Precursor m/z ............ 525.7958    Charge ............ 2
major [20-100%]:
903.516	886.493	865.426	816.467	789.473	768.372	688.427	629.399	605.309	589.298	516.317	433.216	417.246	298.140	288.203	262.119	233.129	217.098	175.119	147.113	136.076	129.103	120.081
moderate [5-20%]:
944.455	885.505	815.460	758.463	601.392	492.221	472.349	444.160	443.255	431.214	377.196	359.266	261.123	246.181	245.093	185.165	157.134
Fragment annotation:
  147.113 y1
  246.181 y2
  359.266 y3
  472.349 y4
  601.392 y5
  688.427 y6
  789.473 y7
  903.516 y8
  262.119 b2
  129.103 y1-H2O
  885.505 y8-H2O
  886.493 y8-NH3
  443.255 y8-H2O^2
  245.093 b2-NH3
  431.214 internal-TSEL
  120.081 immonium F
Rank 1: FNTSELIVK
Estimated confidence: 99%
PTMs: none
Mass error: +1.3 ppm
Intensity explained: 43%
Bonds covered: 8 of 8
Protein's organism: Moorella thermoacetica
Observed mass: 1049.577 Da
Order not fixed by the main ion series: none
Probable second peptide in the scan: KYPEAPAGELVELR, 3+, precursor 524.62. Ions: y1 175.119, y2 288.203, y3 417.246, y4 516.317, b5 589.298, y5 629.399, y7 815.460

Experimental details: The sample was taken from Moorella thermoacetica ATCC 39073. Proteins were digested with trypsin. Instrument: Orbitrap Fusion Lumos, HCD.